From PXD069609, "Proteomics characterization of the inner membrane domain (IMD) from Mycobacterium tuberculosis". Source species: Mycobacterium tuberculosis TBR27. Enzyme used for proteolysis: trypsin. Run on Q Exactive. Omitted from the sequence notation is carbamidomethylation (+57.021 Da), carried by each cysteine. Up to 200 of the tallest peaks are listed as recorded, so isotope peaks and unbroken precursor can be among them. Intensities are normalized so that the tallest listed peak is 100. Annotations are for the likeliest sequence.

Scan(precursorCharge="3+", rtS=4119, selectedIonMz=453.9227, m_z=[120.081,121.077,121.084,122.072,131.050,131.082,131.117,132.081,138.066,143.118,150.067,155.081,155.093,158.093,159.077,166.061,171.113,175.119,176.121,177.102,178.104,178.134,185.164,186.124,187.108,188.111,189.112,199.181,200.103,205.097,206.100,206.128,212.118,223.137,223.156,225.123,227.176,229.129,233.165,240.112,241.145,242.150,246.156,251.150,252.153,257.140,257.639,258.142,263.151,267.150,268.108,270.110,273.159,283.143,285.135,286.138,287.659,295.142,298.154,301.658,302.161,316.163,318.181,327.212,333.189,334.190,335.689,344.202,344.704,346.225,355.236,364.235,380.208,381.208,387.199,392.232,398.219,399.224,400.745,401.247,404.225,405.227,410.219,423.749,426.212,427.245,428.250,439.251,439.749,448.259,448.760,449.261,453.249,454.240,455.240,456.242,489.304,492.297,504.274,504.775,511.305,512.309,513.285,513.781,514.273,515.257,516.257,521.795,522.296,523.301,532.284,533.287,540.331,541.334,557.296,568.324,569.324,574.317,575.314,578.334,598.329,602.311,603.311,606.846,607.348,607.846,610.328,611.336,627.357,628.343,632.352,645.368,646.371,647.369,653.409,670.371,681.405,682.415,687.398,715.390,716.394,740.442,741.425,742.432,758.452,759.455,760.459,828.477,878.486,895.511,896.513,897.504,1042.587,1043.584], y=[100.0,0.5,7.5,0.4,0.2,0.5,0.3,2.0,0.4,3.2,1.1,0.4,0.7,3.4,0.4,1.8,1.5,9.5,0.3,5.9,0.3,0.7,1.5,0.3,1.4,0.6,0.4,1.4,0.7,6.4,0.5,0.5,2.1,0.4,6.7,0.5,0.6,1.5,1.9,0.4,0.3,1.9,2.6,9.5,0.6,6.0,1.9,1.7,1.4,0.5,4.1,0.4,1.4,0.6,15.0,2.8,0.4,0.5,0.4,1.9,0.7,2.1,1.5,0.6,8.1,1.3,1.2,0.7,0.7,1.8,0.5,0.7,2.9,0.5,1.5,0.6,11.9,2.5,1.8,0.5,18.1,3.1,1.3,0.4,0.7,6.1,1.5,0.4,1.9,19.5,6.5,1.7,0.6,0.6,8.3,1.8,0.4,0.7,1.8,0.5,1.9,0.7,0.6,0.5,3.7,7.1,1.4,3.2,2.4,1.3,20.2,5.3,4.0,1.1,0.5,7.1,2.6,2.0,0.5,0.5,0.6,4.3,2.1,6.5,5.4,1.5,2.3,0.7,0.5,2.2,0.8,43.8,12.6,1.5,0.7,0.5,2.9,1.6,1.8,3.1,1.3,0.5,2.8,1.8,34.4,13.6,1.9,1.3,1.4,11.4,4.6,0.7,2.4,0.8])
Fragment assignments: 120.081 immonium F, 645.368 y6, 758.452 y7, 532.284 y5, 448.259 y8^2, 404.225 y4, 285.135 internal FH, 759.455 y7 isotope, 646.371 y6 isotope, 398.219 internal LFH, 895.511 y8, 251.150 internal HL, 175.119 y1, 455.240 internal GLFH, 333.189 y3, 121.084 immonium F isotope, 515.257 y5-NH3, 223.156 internal HL-CO, 448.760 y8^2 isotope, 606.846 y11^2, 205.097 b2, 257.140 internal FH-CO, 177.102 a2, 607.348 y11^2 isotope, 533.287 y5 isotope, 896.513 y8 isotope, 602.311 b5, 158.093 y1-NH3, 143.118 internal GL-CO, 521.795 y9^2, 715.390 b6, 405.227 y4 isotope, 741.425 y7-NH3, 286.138 internal FH isotope, 246.156 y2, 399.224 internal LFH isotope, 522.296 y9^2 isotope, 1042.587 y9, 628.343 y6-NH3, 603.311 b5 isotope, 316.163 y3-NH3, 574.317 a5, 760.459 y7 2nd isotope, 301.658 b5^2, 511.305 internal LFHL, 439.749 y8-NH3^2, 242.150 internal LQ, 687.398 a6, 742.432 y7-NH3 isotope, 456.242 internal GLFH isotope, 258.142 internal FH-CO isotope, 449.261 y8^2 2nd isotope, 387.199 y4-NH3, 171.113 internal GL, 647.369 y6 2nd isotope, 607.846 y11^2 2nd isotope, 318.181 b3, 229.129 y2-NH3, 516.257 y5-NH3 isotope, 199.181 internal LL-CO, 878.486 y8-NH3, 334.190 y3 isotope, 716.394 b6 isotope, 828.477 b7, 1043.584 y9 isotope, 302.161 b5^2 isotope, 897.504 y8 2nd isotope, 512.309 internal LFHL isotope, 200.103 internal QA, 492.297 internal HLLQ, 364.235 internal HLL, 252.153 internal HL isotope, 513.285 y9-NH3^2, 598.329 y11-NH3^2, 227.176 internal LL, 206.100 b2 isotope, 578.334 y10^2, 513.781 y9-NH3^2 isotope, 740.442 y7-H2O, 627.357 y6-H2O, 575.314 a5 isotope, 131.082 internal AS-CO, 355.236 internal LLQ, 439.251 y8-H2O^2, 159.077 internal AS, 176.121 y1 isotope, 178.104 a2 isotope
ID: FGLFHLLQASAR (confidence 99%)
PTMs: none
Calculated monoisotopic mass: 1358.7459 Da
Error: +0.3 ppm
Intensity explained: 85%
Backbone bonds with an ion: 11 of 11
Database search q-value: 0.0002
Neutral mass: 1358.746 Da
Order not fixed by the main ion series: none